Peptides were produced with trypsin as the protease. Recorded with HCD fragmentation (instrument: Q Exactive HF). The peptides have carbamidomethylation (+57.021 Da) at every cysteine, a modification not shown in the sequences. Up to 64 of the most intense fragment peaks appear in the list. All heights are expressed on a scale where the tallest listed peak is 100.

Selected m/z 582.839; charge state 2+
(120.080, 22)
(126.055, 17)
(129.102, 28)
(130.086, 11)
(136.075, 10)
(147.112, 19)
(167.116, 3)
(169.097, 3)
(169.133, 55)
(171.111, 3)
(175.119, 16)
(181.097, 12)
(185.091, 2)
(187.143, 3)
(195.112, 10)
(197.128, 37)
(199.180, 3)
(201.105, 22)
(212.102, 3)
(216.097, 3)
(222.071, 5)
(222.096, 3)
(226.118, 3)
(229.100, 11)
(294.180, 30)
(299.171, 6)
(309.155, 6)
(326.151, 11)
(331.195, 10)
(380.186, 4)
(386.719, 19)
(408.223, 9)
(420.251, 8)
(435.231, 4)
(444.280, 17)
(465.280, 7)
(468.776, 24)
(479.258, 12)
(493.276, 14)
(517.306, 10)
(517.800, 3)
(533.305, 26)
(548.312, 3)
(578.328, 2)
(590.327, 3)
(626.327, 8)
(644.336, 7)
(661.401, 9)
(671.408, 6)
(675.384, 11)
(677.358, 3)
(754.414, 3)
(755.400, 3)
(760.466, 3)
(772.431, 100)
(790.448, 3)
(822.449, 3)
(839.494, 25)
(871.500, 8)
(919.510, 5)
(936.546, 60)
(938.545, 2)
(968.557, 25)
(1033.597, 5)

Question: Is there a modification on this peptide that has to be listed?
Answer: The answer is no.

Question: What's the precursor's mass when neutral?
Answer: 1163.663 Da [(m/z − 1.00728) × 2].

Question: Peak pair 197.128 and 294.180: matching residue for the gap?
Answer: The spacing of 97.052 matches proline (P), whose residue mass is 97.053.

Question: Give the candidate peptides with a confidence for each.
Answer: VPPVPPNVAFK
Est. probability: 0.98
Competing matches: -

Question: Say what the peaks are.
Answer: imm(F) = 120.080, y1-H2O = 129.102, y1-NH3 = 130.086, y1 = 147.112, int. PP-CO = 167.116, a2 = 169.133, int. VA = 171.111, int. PP = 195.112, b2 = 197.128, int. PN = 212.102, b3 = 294.180, int. PPN = 309.155, y7^2+ = 386.719, int. VPPN = 408.223, int. PPNVA = 479.258, y10^2+ = 533.305, y5 = 578.328, int. PPNVAF = 626.327, y6 = 675.384, y7-NH3 = 755.400, y7 = 772.431, b9 = 871.500, y9 = 968.557
Probable co-eluting peptide: MPPPANLPSLK [z=2] - b2 = 229.100, b3 = 326.151, y4 = 444.280, y6 = 671.408, y8 = 839.494, y9 = 936.546, y10 = 1033.597